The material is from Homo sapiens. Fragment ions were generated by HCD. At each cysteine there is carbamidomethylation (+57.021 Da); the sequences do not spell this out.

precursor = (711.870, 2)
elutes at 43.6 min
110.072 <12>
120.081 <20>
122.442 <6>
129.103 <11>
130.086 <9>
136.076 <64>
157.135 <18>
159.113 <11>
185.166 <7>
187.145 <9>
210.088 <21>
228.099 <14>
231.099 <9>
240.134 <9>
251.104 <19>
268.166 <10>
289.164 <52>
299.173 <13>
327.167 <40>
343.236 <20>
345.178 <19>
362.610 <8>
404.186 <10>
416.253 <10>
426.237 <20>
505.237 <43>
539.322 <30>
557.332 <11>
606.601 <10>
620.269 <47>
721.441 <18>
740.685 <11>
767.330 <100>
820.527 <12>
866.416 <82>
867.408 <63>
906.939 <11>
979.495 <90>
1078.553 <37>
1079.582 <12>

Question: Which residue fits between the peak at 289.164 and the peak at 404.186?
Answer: The residue matching the gap of 115.022 is aspartate (D), residue mass 115.027.

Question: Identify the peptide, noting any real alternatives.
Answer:
1. ASSVVIVFDTDNR, 0.99

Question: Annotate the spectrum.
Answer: 289.164 -> y2, 404.186 -> y3, 505.237 -> y4, 620.269 -> y5, 767.330 -> y6, 866.416 -> y7, 979.495 -> y8, 1078.553 -> y9, 345.178 -> b4, 557.332 -> b6, 228.099 -> b3-18, 327.167 -> b4-18, 426.237 -> b5-18, 539.322 -> b6-18, 120.081 -> F immonium

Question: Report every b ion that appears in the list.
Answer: b4 and b6.

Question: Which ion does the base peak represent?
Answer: The identity of the m/z 767.330 peak is y6: the last 6 residues (FDTDNR), charge 1+.

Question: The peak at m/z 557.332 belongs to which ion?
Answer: The peak at m/z 557.332 belongs to b6, i.e. the first 6 residues (ASSVVI), charge 1+.

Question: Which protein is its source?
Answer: Carboxypeptidase D (CPD, O75976), residues 1280 to 1292.